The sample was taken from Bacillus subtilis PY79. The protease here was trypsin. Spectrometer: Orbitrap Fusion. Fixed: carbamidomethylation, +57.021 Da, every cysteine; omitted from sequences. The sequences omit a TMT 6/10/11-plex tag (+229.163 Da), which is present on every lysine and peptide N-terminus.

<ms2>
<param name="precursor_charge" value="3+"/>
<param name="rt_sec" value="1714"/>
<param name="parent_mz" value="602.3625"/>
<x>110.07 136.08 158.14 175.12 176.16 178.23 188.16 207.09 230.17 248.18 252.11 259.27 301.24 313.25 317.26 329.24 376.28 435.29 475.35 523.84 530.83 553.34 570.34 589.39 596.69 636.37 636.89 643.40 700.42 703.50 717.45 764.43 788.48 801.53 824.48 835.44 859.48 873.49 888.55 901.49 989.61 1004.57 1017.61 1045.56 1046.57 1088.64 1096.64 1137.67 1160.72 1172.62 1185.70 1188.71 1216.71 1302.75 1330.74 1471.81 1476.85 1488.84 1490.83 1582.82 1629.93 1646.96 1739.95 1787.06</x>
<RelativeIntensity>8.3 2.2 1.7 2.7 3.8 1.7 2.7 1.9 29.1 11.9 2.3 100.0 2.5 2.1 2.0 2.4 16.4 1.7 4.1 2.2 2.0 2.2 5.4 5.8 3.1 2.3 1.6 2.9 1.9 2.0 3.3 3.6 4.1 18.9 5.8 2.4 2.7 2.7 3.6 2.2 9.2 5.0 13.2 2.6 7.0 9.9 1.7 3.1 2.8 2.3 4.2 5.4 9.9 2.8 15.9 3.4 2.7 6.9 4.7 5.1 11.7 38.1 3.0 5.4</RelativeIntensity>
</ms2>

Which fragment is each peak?
230.17 whole tag, 301.24 a1, 329.24 b1, 376.28 y1, 475.35 y2, 589.39 y3, 596.69 precursor-NH3+++, 700.42 y4-NH3, 717.45 y4, 788.48 y5, 801.53 b3, 888.55 b4, 989.61 a5, 1004.57 y7, 1017.61 b5, 1088.64 b6, 1188.71 a7, 1216.71 b7, 1302.75 a8, 1330.74 b8, 1476.85 y9

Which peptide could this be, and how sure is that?
VKDSEAQNVK
P(correct): 99%
Runners-up: none

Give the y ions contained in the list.
y1, y2, y3, y4, y5, y7 and y9.

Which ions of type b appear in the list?
b1, b3, b4, b5, b6, b7 and b8.